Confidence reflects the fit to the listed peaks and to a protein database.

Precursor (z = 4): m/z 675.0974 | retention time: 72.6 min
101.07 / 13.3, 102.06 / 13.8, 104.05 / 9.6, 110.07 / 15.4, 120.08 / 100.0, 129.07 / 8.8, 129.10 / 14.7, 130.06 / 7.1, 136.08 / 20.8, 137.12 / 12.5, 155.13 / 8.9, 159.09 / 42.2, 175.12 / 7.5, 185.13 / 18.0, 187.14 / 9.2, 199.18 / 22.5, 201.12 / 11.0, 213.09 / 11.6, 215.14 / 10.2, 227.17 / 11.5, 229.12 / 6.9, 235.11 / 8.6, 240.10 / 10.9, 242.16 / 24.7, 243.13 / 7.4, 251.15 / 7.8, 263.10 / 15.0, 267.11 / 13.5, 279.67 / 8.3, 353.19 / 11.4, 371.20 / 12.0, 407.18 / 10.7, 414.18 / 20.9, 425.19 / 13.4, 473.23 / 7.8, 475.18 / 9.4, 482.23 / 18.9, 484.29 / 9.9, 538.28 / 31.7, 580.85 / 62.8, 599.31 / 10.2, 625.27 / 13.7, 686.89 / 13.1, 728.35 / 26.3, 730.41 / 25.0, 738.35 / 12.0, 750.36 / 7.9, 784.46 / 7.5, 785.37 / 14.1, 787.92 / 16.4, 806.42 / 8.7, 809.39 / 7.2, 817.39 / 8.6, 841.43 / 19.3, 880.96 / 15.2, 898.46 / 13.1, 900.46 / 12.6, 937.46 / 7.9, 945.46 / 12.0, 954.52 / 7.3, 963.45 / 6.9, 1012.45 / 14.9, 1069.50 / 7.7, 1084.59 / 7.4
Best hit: EHFPNLAQWDSPDPLR(+10)PLEFLR(+10) (very strong, 99%)
Modified residues: a heavy SILAC label on R16 and a heavy SILAC label on R22; Elemental formula: C112[13C]12H181N25[15N]8O34; Mass error: -0.3 ppm; Share of listed intensity explained: 46%; Residues the ladder does not order: E1-H2, P4-N5, P12-D13, P14-R16, P17-L21
Fragment annotation:
101.07 / 13.3 "Q immonium", 102.06 / 13.8 "a1", 104.05 / 9.6 "none", 110.07 / 15.4 "H immonium", 120.08 / 100.0 "F immonium", 129.07 / 8.8 "none", 129.10 / 14.7 "none", 130.06 / 7.1 "none", 136.08 / 20.8 "none", 137.12 / 12.5 "none", 155.13 / 8.9 "none", 159.09 / 42.2 "W immonium", 175.12 / 7.5 "none", 185.13 / 18.0 "y1", 187.14 / 9.2 "none", 199.18 / 22.5 "none", 201.12 / 11.0 "none", 213.09 / 11.6 "PD internal", 215.14 / 10.2 "LE-CO internal", 227.17 / 11.5 "none", 229.12 / 6.9 "none", 235.11 / 8.6 "none", 240.10 / 10.9 "none", 242.16 / 24.7 "none", 243.13 / 7.4 "LE internal", 251.15 / 7.8 "none", 263.10 / 15.0 "none", 267.11 / 13.5 "b2", 279.67 / 8.3 "none", 353.19 / 11.4 "none", 371.20 / 12.0 "none", 407.18 / 10.7 "none", 414.18 / 20.9 "b3", 425.19 / 13.4 "none", 473.23 / 7.8 "none", 475.18 / 9.4 "none", 482.23 / 18.9 "none", 484.29 / 9.9 "none", 538.28 / 31.7 "none", 580.85 / 62.8 "y9++", 599.31 / 10.2 "none", 625.27 / 13.7 "b5", 686.89 / 13.1 "y11++", 728.35 / 26.3 "none", 730.41 / 25.0 "y12++", 738.35 / 12.0 "b6", 750.36 / 7.9 "none", 784.46 / 7.5 "y6", 785.37 / 14.1 "none", 787.92 / 16.4 "y13++", 806.42 / 8.7 "none", 809.39 / 7.2 "b7", 817.39 / 8.6 "none", 841.43 / 19.3 "none", 880.96 / 15.2 "y14++", 898.46 / 13.1 "none", 900.46 / 12.6 "none", 937.46 / 7.9 "b8", 945.46 / 12.0 "none", 954.52 / 7.3 "none", 963.45 / 6.9 "none", 1012.45 / 14.9 "none", 1069.50 / 7.7 "none", 1084.59 / 7.4 "none"

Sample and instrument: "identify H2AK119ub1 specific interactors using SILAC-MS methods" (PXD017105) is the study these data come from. The sample was obtained from Homo sapiens. The study seeks nuclear proteins that bind specifically to nucleosomes carrying H2A lysine 119 monoubiquitination. Immobilised unmodified H2A or H2AK119ub1 mononucleosomes were incubated with SILAC light or heavy 293T nuclear extracts, and the pull-downs were combined and analysed in forward and label-swapped reverse experiments, each in duplicate. Sample conditions: strain: HEK293T; material: nuclear extract pull-down; extract: mononucleosome pull-down, in-gel digest; bait: H2AK119ub1 mononucleosome and unmodified H2A mononucleosome mixed. Proteins were proteolysed with trypsin. Note that the data were acquired on Q Exactive with HCD fragmentation.